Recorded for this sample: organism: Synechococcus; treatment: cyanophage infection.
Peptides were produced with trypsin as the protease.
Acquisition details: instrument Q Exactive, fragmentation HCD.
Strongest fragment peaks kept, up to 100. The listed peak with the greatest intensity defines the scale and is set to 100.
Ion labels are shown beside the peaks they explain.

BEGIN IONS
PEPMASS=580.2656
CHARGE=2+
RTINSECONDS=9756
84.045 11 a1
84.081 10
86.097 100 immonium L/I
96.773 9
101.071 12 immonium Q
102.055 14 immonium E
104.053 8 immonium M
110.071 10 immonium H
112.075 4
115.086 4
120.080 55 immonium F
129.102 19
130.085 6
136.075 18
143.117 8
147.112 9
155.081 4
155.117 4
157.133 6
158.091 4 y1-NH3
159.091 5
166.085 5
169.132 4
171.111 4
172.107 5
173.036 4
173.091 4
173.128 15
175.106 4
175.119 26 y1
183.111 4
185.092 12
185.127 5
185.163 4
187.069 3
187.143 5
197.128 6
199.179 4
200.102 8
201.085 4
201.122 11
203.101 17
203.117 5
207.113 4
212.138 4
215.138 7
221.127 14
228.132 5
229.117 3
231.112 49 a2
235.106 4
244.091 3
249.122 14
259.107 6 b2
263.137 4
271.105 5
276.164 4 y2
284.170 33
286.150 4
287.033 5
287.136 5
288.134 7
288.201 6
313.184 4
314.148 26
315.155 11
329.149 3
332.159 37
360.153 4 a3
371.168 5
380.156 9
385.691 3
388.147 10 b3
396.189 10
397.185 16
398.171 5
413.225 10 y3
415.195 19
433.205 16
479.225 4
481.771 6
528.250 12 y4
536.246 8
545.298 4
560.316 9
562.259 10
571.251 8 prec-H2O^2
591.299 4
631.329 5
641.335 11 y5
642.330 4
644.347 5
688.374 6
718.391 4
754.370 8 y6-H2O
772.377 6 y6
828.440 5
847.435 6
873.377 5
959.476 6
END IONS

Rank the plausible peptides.
(pyro)-QFEMLDHTR (prob. 99%)

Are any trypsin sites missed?
It has none.

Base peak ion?
The signal at m/z 86.097 corresponds to immonium L/I, namely the immonium ion of leucine or isoleucine.

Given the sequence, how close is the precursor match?
The calculated value is m/z 580.2637, and the resulting error is +3.3 ppm.

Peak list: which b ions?
b2 and b3.